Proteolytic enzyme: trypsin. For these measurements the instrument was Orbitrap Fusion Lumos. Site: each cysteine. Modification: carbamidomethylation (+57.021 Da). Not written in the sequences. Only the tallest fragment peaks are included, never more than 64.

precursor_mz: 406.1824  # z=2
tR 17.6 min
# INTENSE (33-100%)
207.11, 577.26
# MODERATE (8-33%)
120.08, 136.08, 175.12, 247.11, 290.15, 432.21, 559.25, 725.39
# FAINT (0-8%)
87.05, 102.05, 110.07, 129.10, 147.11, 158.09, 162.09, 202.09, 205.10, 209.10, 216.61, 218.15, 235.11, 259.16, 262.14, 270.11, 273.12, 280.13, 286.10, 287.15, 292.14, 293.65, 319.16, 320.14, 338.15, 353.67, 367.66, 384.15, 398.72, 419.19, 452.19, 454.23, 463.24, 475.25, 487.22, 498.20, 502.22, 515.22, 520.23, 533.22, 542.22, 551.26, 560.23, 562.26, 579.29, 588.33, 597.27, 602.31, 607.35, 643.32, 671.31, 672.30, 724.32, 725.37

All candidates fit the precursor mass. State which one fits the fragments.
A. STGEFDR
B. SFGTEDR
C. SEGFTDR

Answer: B
How many b and y ions match? 3 for A, 7 for B and 3 for C.

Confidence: 0.99
Peak annotations: 102.05 is imm E | 120.08 is imm F | 158.09 is y1-17 | 175.12 is y1 | 205.10 is internal-FG | 207.11 is a2 | 235.11 is b2 | 273.12 is y2-17 | 280.13 is y5-18^2 | 290.15 is y2 | 419.19 is y3 | 502.22 is y4-18 | 520.23 is y4 | 559.25 is y5-18 | 560.23 is y5-17 | 577.26 is y5 | 724.32 is y6